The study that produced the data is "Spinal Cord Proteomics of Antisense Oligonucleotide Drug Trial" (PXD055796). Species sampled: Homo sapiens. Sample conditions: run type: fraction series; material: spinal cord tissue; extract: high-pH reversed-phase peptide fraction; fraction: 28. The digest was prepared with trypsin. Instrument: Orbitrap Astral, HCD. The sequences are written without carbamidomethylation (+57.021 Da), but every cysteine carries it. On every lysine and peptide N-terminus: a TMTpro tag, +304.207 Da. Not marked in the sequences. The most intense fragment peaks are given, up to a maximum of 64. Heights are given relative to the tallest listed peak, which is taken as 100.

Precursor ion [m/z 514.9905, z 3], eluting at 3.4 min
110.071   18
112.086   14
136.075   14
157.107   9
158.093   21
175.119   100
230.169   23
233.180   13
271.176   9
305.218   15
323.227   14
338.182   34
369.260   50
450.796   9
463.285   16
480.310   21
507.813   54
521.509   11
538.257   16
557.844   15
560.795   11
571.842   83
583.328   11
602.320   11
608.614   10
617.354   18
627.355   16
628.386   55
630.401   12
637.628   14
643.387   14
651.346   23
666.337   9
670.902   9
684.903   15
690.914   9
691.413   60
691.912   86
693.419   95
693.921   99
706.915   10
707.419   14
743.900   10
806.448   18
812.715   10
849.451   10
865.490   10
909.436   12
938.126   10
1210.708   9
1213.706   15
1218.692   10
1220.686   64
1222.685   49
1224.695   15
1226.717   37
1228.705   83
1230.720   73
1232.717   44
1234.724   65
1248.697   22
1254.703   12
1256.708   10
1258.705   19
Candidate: KYNQLLR, probability 0.99
Mods: only the fixed ones
Calculated mass: 1541.9539 Da
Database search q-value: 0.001
Taxon: Homo sapiens
Measured neutral mass: 1541.950 Da
Assignments: imm(R-NH3) = 112.086, imm(Y) = 136.075, y(1)-H2O = 157.107, y(1)-NH3 = 158.093, y(1) = 175.119, y(2)-NH3 = 271.176, b(1)++ = 369.260, b(2)++ = 450.796, b(3)++ = 507.813, b(4)++ = 571.842, b(5)++ = 628.386, y(5) = 643.387, y(6) = 806.448